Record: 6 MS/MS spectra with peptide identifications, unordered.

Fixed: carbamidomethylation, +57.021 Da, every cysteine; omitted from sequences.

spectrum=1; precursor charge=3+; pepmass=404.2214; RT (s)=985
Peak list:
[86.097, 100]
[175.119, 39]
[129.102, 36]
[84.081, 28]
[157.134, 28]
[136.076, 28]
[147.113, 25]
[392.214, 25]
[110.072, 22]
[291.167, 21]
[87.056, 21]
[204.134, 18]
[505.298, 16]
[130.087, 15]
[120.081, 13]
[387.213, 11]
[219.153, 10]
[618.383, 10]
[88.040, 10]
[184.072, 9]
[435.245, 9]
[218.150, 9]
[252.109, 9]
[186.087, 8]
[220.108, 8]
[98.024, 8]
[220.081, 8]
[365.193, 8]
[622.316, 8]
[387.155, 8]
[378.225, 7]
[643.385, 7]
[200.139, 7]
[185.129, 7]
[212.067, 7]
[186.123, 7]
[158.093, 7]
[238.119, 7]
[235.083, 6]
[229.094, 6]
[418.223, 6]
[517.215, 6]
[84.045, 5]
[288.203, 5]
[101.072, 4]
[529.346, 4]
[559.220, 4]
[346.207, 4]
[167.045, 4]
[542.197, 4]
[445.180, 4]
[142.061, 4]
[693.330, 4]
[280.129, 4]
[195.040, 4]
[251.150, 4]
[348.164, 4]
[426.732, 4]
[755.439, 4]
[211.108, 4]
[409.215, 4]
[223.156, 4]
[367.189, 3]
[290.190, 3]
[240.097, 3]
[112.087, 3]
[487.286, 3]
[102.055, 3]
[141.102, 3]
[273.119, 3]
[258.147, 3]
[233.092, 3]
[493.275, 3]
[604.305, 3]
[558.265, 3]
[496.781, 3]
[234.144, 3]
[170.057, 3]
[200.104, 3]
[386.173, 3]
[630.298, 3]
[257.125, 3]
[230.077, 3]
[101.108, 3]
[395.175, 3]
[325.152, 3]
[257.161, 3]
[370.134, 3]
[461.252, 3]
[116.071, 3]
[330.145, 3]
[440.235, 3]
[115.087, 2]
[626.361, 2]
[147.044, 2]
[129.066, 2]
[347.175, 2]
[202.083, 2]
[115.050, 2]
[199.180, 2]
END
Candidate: NNINHILTSGK (99%)
Precursor error: -3.5 ppm
Explained intensity: 48%
Source protein: Parasitophorous vacuolar protein 2 (PF3D7_1226900, Q8I5E9)
Matched peaks: y1 = 147.113, y2 = 204.134, y3 = 291.167, y4 = 392.214, y5 = 505.298, y6 = 618.383, y7 = 755.439, y7++ = 378.225, y8++ = 435.245, b2 = 229.094, y1-H2O = 129.102, y1-NH3 = 130.087, y2-H2O = 186.123, y5-H2O = 487.286, y8-NH3++ = 426.732, b2-NH3 = 212.067, b3-NH3 = 325.152, a1 = 87.056, int INH = 365.193, imm K-NH3 = 84.081, imm L/I = 86.097, imm K = 101.108, imm H = 110.072

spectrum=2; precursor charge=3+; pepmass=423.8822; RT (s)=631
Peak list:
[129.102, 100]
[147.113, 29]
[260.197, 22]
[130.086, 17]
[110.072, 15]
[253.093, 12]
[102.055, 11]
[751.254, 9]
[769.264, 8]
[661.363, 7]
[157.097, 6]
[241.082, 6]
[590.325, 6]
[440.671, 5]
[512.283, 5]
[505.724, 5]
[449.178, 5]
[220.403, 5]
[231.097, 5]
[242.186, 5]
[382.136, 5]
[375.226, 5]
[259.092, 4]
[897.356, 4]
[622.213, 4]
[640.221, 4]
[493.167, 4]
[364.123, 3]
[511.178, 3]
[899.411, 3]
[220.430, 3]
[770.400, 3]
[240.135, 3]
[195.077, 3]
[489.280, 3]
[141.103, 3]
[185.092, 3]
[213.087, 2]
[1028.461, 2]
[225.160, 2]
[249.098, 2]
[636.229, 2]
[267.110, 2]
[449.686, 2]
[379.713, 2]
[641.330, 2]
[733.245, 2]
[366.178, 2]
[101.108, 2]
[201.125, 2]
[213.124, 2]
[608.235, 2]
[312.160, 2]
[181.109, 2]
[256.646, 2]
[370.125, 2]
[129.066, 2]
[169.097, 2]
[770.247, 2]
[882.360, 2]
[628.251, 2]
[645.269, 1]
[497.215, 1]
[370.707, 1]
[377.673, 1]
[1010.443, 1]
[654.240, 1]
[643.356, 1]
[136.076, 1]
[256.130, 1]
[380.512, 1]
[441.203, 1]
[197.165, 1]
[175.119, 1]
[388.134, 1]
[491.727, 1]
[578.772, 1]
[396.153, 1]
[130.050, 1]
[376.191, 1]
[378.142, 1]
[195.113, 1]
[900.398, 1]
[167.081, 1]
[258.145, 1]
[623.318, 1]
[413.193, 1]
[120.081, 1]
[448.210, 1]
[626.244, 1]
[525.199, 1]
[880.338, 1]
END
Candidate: LKEEEEHDIK (99%)
Precursor error: -0.1 ppm
Explained intensity: 60%
Source protein: Rhoptry neck protein 3 (PF3D7_1252100, Q8I4R5)
Matched peaks: y1 = 147.113, y2 = 260.197, y3 = 375.226, y4 = 512.283, y4++ = 256.646, y5 = 641.330, y7 = 899.411, y8 = 1028.461, y9++ = 578.772, b2 = 242.186, b7++ = 448.210, b8 = 1010.443, b8++ = 505.724, y1-H2O = 129.102, y1-NH3 = 130.086, y5-H2O = 623.318, y5-H2O++ = 312.160, y7-H2O++ = 441.203, b2-NH3 = 225.160, b8-NH3++ = 497.215, int EHD-H2O = 364.123, int HDI = 366.178, int EEE-H2O = 370.125, int EEH-H2O = 378.142, int EHD = 382.136, int EEE = 388.134, int EEH = 396.153, int EEHD = 511.178, imm K = 101.108, imm E = 102.055, imm H = 110.072

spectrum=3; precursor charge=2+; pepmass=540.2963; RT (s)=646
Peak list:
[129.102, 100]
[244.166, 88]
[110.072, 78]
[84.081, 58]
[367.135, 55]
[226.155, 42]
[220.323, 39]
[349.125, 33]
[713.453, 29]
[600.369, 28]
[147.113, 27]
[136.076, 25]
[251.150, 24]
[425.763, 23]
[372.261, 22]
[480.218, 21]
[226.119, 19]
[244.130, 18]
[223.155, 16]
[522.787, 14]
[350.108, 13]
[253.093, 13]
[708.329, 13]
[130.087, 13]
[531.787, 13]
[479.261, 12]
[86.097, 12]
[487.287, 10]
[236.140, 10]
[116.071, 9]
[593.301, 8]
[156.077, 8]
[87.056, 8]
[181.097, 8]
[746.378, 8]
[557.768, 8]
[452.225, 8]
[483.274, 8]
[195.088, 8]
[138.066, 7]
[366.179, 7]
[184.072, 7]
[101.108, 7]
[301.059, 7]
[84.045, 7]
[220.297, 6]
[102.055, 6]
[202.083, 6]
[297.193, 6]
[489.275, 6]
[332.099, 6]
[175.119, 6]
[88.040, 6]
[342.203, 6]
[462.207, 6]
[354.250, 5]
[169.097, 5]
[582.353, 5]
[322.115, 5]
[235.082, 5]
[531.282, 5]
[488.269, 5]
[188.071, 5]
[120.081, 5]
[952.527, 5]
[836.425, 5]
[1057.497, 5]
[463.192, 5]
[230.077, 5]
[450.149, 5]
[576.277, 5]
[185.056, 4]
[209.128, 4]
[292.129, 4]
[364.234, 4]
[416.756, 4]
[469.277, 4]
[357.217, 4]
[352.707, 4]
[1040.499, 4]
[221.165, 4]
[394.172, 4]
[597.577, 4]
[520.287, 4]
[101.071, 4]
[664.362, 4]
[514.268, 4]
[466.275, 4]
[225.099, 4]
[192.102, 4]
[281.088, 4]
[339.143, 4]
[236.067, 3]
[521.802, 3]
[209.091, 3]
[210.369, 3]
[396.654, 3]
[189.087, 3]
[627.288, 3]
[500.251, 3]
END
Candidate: NDHLLDKPK (99%)
Precursor error: +0.9 ppm
Explained intensity: 71%
Source protein: Uncharacterized protein (PF3D7_0704300, A0A143ZVW7)
Matched peaks: y1 = 147.113, y2 = 244.166, y3 = 372.261, y4 = 487.287, y5 = 600.369, y6 = 713.453, y7++ = 425.763, y8++ = 483.274, b2 = 230.077, b3 = 367.135, b4 = 480.218, b5 = 593.301, b6 = 708.329, b7 = 836.425, y1-H2O = 129.102, y1-NH3 = 130.087, y2-H2O = 226.155, y3-H2O = 354.250, y4-H2O = 469.277, y5-H2O = 582.353, y7-H2O++ = 416.756, b3-H2O = 349.125, b3-NH3 = 350.108, b4-H2O = 462.207, b4-NH3 = 463.192, b5-NH3 = 576.277, a1 = 87.056, a2 = 202.083, a3 = 339.143, a4 = 452.225, p-NH3++ = 531.787, int HL-CO = 223.155, int DH-CO = 225.099, int DK = 244.130, int HL = 251.150, int DH = 253.093, int LLD = 342.203, int HLL = 364.234, int DHL = 366.179, int DHLL = 479.261, imm K-NH3 = 84.081, imm L/I = 86.097, imm D = 88.040, imm K = 101.108, imm H = 110.072

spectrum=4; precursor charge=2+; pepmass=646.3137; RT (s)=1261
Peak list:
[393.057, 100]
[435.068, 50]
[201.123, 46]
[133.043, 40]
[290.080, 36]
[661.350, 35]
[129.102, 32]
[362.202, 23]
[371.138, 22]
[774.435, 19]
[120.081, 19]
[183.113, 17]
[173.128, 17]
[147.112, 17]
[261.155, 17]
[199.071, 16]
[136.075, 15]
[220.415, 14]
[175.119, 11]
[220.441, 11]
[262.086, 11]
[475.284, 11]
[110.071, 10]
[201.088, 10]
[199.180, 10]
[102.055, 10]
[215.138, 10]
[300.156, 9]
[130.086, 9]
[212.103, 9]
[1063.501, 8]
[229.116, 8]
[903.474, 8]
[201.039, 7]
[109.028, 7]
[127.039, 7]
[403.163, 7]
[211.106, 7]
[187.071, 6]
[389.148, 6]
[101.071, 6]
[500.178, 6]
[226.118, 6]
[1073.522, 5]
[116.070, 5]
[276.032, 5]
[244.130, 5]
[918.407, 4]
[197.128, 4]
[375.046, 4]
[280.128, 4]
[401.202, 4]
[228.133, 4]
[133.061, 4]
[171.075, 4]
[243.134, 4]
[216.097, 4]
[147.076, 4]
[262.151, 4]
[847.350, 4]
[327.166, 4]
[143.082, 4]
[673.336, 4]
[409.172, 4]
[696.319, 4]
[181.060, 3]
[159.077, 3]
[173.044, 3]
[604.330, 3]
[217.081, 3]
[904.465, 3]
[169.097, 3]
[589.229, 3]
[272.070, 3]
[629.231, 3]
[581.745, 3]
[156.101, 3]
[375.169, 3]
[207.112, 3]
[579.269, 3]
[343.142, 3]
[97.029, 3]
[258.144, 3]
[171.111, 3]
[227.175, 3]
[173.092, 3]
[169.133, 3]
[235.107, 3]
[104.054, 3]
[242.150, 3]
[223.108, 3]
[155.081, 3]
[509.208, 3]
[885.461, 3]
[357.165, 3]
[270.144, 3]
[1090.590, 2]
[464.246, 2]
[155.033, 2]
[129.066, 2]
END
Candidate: EVCEIGEITNK (99%)
Precursor error: +0.2 ppm
Explained intensity: 38%
Source protein: Exosome complex component RRP4 (PF3D7_0410400, Q9U0I4)
Matched peaks: y1 = 147.112, y2 = 261.155, y3 = 362.202, y4 = 475.284, y5 = 604.330, y6 = 661.350, y7 = 774.435, y8 = 903.474, y9 = 1063.501, b2 = 229.116, b3 = 389.148, y1-H2O = 129.102, y1-NH3 = 130.086, y2-NH3 = 244.130, y8-H2O = 885.461, b2-H2O = 211.106, b3-H2O = 371.138, b4-H2O = 500.178, a1 = 102.055, a2 = 201.123, int EIG = 300.156, int GEIT = 401.202, int CEI = 403.163, imm C(cam) = 133.043

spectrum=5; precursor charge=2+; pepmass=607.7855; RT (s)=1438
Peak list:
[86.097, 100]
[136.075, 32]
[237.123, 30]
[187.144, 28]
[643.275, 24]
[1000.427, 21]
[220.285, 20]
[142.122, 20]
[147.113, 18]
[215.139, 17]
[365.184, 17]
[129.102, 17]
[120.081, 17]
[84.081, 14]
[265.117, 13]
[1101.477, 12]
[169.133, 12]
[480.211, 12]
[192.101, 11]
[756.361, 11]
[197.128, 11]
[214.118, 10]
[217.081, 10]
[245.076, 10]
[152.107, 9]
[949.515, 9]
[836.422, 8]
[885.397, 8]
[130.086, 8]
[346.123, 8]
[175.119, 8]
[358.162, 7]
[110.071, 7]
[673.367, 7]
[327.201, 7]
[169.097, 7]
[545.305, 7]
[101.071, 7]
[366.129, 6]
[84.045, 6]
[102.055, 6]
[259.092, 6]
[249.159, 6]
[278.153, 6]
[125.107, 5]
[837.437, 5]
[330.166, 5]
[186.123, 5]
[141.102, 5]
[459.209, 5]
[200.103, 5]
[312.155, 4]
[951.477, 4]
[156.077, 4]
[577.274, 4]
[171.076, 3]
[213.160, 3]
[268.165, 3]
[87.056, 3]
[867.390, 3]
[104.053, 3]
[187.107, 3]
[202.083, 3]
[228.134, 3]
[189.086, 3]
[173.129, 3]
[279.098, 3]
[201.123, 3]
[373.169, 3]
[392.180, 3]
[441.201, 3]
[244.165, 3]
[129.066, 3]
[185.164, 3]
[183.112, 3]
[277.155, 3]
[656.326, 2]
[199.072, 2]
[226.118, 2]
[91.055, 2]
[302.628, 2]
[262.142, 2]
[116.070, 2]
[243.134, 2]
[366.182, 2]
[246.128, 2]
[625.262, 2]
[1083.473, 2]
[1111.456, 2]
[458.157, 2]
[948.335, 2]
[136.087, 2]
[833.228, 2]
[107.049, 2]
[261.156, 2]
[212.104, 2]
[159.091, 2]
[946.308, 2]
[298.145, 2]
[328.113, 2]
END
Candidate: LTDEIYDSMK (99%)
Precursor error: +2.3 ppm
Explained intensity: 58%
Source protein: Uncharacterized protein (PF3D7_1221900, Q8I5J4)
Matched peaks: y1 = 147.113, y2 = 278.153, y3 = 365.184, y4 = 480.211, y5 = 643.275, y6 = 756.361, y7 = 885.397, y8 = 1000.427, y9 = 1101.477, b2 = 215.139, b3 = 330.166, b4 = 459.209, y1-H2O = 129.102, y1-NH3 = 130.086, y5-H2O = 625.262, y7-H2O = 867.390, y9-H2O = 1083.473, b2-H2O = 197.128, b3-H2O = 312.155, b4-H2O = 441.201, a2 = 187.144, int TD-CO = 189.086, int TD-H2O = 199.072, int TD = 217.081, int EI = 243.134, int DE = 245.076, int IY-CO = 249.159, int IY = 277.155, int YD = 279.098, int TDE-H2O = 328.113, int TDE = 346.123, int DEI = 358.162, int YDS = 366.129, int IYD = 392.180, imm E-H2O = 84.045, imm K-NH3 = 84.081, imm L/I = 86.097, imm E = 102.055, imm M = 104.053, imm Y = 136.075

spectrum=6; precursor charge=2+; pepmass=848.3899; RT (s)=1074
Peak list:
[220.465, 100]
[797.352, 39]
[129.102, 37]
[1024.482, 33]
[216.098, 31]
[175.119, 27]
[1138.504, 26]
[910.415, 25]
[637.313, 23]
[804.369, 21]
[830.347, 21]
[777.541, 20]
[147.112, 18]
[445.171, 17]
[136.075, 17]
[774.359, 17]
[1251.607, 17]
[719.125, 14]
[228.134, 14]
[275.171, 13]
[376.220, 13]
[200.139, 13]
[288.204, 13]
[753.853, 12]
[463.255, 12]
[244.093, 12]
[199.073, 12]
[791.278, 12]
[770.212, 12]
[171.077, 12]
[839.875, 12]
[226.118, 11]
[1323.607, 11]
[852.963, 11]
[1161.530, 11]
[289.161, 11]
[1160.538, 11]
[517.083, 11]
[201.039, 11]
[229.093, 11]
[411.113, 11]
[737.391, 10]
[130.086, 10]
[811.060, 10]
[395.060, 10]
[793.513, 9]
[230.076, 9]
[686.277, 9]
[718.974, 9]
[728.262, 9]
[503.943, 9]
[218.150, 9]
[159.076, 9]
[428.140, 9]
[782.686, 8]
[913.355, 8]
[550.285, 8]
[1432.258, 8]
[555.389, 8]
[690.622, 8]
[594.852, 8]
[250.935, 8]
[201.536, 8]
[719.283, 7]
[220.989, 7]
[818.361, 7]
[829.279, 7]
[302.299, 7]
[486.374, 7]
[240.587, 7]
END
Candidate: TNNDLNNLCSSSTGAK (90%)
Precursor error: +7.2 ppm
Explained intensity: 37%
Source protein: Asparagine-rich protein, putative (PF3D7_1231800, Q8I5A3)
Matched peaks: y1 = 147.112, y2 = 218.150, y3 = 275.171, y4 = 376.220, y5 = 463.255, y6 = 550.285, y7 = 637.313, y8 = 797.352, y9 = 910.415, y10 = 1024.482, y11 = 1138.504, y12 = 1251.607, b2 = 216.098, b4 = 445.171, y1-H2O = 129.102, y1-NH3 = 130.086, y2-H2O = 200.139, b2-NH3 = 199.073, b4-NH3 = 428.140, p-NH3++ = 839.875

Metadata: Sample origin: Plasmodium falciparum 3D7. Sample details: genotype: episomal PfRbx1-myc expression; treatment: Myc-Trap immunoprecipitation; extract: anti-Myc immunoprecipitate eluate. Peptides were produced with trypsin as the protease. Instrument: Q Exactive HF, HCD.